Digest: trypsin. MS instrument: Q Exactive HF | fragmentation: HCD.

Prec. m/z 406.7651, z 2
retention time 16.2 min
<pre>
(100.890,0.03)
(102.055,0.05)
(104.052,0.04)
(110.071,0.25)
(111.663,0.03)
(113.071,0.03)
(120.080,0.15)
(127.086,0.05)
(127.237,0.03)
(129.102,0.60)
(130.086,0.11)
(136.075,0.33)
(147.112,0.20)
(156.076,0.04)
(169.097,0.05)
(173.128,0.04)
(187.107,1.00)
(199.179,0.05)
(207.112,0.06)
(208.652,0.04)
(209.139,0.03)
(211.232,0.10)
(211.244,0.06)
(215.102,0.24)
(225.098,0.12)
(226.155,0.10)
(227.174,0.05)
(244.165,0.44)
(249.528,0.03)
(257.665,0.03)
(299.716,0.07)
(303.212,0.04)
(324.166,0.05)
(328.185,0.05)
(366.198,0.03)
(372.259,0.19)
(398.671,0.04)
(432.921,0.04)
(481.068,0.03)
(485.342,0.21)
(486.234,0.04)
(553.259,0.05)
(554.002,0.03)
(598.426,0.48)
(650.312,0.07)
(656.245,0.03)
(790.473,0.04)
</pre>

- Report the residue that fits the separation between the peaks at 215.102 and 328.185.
  The interval measures 113.083 and matches leucine or isoleucine (L/I), residue mass 113.084.

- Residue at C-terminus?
  K, that is, lysine.

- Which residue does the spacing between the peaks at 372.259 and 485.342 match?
  They sit 113.083 apart, and that matches leucine or isoleucine (L/I) (residue mass 113.084).

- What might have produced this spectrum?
  DVLIKPK - 0.99

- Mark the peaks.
  129.102: y1-H2O; 130.086: y1-NH3; 147.112: y1; 187.107: a2; 199.179: int. LI-CO; 215.102: b2; 226.155: y2-H2O; 227.174: int. LI; 244.165: y2; 299.716: y5++; 328.185: b3; 372.259: y3; 485.342: y4; 598.426: y5

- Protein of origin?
  GMP reductase (LOC116304002, A0A6P8ITJ0, Actinia tenebrosa), residues 14 to 20.

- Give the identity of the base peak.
  The peak at m/z 187.107 is assigned to a2, which represents the first 2 residues (DV), charge 1+, minus CO.